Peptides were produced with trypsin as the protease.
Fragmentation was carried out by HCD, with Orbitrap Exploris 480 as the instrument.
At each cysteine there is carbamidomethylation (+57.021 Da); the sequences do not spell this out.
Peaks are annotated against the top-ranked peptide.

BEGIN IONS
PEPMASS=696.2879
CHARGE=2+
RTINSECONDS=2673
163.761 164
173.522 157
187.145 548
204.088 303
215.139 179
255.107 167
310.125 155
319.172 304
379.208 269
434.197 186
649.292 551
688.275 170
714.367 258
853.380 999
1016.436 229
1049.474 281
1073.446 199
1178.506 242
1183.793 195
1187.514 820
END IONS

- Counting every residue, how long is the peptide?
  Length: 14 residues.

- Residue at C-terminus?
  R = arginine.

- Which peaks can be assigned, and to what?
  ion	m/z
y3 +SGR	319.172
y4 +D	434.197
y6 +SQ	649.292
y8 +GF	853.380
y9 +Y	1016.436
y10 +G	1073.446
y12 +GG	1187.514
b4-CH4SO	255.107

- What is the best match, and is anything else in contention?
  GM[Oxidation]GGGYGFSQDSGR
Confidence: 99%